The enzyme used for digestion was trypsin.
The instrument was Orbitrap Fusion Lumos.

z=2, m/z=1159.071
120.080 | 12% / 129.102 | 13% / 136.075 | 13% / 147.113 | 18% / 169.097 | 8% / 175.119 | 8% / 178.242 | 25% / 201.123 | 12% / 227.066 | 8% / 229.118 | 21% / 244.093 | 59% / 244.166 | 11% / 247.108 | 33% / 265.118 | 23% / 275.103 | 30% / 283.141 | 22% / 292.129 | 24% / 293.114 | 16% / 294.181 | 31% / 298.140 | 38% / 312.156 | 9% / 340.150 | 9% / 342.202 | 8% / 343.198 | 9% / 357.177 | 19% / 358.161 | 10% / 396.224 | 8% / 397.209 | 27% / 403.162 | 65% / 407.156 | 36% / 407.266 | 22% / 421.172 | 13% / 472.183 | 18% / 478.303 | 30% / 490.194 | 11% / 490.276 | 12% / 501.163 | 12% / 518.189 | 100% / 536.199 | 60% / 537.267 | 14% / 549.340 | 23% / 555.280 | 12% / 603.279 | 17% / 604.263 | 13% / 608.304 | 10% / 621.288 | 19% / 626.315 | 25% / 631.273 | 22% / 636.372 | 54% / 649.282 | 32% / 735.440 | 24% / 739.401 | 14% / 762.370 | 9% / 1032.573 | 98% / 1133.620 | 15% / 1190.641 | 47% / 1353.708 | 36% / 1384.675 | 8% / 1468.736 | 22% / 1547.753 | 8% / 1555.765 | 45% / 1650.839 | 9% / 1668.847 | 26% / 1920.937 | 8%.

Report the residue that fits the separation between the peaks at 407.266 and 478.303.
The interval measures 71.037 and matches alanine (A), residue mass 71.037.

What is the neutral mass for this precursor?
Multiplying (m/z − 1.00728) by 2 gives a neutral mass of 2316.127 Da.

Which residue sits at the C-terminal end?
Lysine (K)

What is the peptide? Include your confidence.
  EYQDILSDYGTPAEVSAALFK (confidence 90%)

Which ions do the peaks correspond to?
120.08 immonium F, 129.10 y1-H2O, 136.08 immonium Y, 147.11 y1, 169.10 internal PA, 201.12 internal LS, 229.12 internal DI, 244.09 internal QD, 265.12 a2, 275.10 b2-H2O, 292.13 internal YQ, 293.11 b2, 294.18 y2, 298.14 internal PAE, 342.20 internal DIL, 343.20 internal SAAL, 357.18 internal QDI, 397.21 internal PAEV, 403.16 b3-H2O, 407.16 internal YQD, 407.27 y3, 421.17 b3, 478.30 y4, 518.19 b4-H2O, 536.20 b4, 549.34 y5, 555.28 internal PAEVSA, 621.29 a5, 631.27 b5-H2O, 636.37 y6, 649.28 b5, 735.44 y7, 762.37 b6, 1032.57 y10, 1133.62 y11, 1190.64 y12, 1353.71 y13, 1468.74 y14, 1555.77 y15, 1650.84 y16-H2O, 1668.85 y16